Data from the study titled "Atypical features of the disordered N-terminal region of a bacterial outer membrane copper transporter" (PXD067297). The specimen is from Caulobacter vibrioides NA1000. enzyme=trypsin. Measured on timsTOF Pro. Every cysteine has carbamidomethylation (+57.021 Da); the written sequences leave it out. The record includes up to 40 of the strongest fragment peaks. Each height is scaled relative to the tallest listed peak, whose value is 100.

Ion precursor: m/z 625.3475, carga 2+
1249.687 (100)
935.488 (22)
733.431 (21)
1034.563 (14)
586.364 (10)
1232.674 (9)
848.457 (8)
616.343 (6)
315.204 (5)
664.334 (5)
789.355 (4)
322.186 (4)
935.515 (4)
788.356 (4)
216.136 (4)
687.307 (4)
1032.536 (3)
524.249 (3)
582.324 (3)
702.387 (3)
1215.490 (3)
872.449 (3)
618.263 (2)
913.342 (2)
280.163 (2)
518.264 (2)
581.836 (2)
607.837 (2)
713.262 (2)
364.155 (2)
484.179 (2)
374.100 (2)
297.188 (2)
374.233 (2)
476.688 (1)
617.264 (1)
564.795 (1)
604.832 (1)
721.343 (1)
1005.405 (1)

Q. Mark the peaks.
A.
- 586.364: y5
- 733.431: y6 +F
- 848.457: y7 +D
- 935.488: y8 +S
- 1034.563: y9 +V
- 581.836: y10^2+ +K
- 216.136: b2 +SK
- 315.204: b3 +V
- 664.334: b6 +SDF
- 721.343: b7 +G
- 297.188: b3-H2O
- 616.343: precursor-H2O^2+
- 1249.687: precursor

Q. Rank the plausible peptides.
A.
1) SKVSDFGLQLR - very strong